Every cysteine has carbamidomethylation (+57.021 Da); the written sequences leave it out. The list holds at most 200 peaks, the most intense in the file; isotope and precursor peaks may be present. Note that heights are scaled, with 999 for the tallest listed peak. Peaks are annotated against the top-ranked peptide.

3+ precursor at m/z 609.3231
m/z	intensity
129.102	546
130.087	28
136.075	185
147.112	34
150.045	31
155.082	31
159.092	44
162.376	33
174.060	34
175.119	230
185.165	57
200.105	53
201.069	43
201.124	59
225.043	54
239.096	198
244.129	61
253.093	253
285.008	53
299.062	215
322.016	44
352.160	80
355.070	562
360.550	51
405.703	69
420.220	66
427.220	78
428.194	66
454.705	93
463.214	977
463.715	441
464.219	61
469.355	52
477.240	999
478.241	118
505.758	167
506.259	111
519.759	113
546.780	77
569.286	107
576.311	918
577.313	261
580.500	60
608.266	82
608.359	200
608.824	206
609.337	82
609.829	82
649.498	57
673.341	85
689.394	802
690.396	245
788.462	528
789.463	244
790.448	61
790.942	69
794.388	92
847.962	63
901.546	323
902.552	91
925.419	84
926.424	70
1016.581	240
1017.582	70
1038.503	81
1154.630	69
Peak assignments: 175.12 y1, 200.11 internal-AQ, 244.13 internal-DK, 253.09 internal-HD, 352.16 internal-VHD, 405.70 b7++, 420.22 y4, 428.19 b4-H2O, 454.71 b8-NH3++, 463.21 b8++, 463.72 b8++ 13C, 464.22 b8++ 13C2, 477.24 y5, 478.24 y5 13C, 519.76 b9++, 569.29 b10++, 576.31 y6, 577.31 y6 13C, 689.39 y7, 690.40 y7 13C, 788.46 y8, 789.46 y8 13C, 790.45 y15++, 847.96 y16++, 901.55 y9, 902.55 y9 13C, 925.42 b8, 926.42 b8 13C, 1016.58 y10, 1017.58 y10 13C, 1038.50 b9
Ranked matches:
* MDKAQVHDIVLVGGSTR, 99%
Modifications: none
Elemental formula: C77H132N24O25S
Theoretical neutral mass: 1824.9516 Da
Intensity explained: 67%
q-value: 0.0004
Observed mass: 1824.947 Da
Stretches of unproven order: K3-H7, G14-T16

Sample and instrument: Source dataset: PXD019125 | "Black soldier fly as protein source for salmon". Material from Salmo salar was analysed. Enzyme used for proteolysis: trypsin. For these measurements the instrument was Q Exactive and fragmentation was done by HCD.